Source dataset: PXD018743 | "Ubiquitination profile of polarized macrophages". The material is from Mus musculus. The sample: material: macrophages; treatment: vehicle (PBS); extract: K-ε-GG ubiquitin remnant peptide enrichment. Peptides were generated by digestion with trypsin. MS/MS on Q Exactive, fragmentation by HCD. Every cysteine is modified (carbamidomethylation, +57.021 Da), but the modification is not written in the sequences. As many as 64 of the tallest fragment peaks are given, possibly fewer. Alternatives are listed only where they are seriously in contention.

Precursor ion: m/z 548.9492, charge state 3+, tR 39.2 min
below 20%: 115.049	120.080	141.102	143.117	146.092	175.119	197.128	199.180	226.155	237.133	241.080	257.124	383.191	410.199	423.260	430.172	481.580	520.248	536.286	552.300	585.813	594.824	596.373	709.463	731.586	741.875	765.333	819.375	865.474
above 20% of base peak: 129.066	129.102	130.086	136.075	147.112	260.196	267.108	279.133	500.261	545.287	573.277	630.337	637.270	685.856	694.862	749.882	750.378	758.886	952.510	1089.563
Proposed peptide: GAQEAVHSAK(gg)EYIK (very high, 99%)
Mods: a diglycine remnant of ubiquitin on K10 | Mass error: -0.6 ppm | Explained intensity: 63% | Backbone bonds with an ion: 11 of 13 | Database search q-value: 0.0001 | From protein: NEDD4-binding protein 1 (N4bp1, Q6A037) | Location: 57-70 | Protein's organism: Mus musculus | Precursor neutral mass: 1643.826 Da
Interpreted peaks:
- 129.066: b2
- 129.102: y1-H2O
- 130.086: y1-NH3
- 136.075: immonium Y
- 147.112: y1
- 237.133: internal-VH
- 257.124: b3
- 260.196: y2
- 423.260: y3
- 536.286: y8-H2O++
- 545.287: y8++
- 552.300: y4
- 585.813: y9-H2O++
- 594.824: y9++
- 630.337: y10++
- 685.856: y11-H2O++
- 694.862: y11++
- 750.378: y12-NH3++
- 758.886: y12++
- 865.474: y6
- 952.510: y7
- 1089.563: y8